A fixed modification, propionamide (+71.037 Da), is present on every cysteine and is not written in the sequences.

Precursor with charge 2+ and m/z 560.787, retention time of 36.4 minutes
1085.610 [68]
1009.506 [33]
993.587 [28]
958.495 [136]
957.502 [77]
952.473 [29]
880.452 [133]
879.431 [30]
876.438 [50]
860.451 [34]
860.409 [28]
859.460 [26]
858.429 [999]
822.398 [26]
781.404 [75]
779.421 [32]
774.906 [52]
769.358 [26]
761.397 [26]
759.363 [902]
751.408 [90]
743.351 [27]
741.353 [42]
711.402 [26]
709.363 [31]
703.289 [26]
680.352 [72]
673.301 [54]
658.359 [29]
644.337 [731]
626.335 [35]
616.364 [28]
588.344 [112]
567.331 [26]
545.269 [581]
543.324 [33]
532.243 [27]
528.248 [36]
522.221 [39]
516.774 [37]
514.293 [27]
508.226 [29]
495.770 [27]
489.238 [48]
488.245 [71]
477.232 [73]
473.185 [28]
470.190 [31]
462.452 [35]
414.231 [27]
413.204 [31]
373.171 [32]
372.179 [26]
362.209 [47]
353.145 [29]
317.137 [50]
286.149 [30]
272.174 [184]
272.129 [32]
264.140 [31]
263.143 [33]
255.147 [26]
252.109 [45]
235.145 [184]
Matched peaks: 235.145 a2 | 255.147 y2-NH3 | 263.143 b2 | 272.174 y2 | 362.209 b3 | 373.171 VGSE internal | 477.232 b4 | 488.245 y4 | 528.248 y5-NH3 | 545.269 y5 | 626.335 y6-H2O | 644.337 y6 | 741.353 y7-H2O | 759.363 y7 | 858.429 y8 | 957.502 y9
Proposed peptide: YVVDVGSEPR (99%)
Molecular formula: C49H77N13O17
Share of listed intensity explained: 67%
Bond coverage: 7 of 9
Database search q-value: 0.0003
From protein: Methanethiol oxidase (SELENBP1, Q13228)
Protein's organism: Homo sapiens
Specificity: one end was not made by the enzyme

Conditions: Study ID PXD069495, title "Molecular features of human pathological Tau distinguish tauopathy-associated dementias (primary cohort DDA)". Sample species: Homo sapiens. Sample details: material: cerebral cortex; clinical group: Alzheimer disease; extract: sarkosyl-insoluble fraction. The digesting enzyme was trypsin. Spectra were acquired on timsTOF Pro.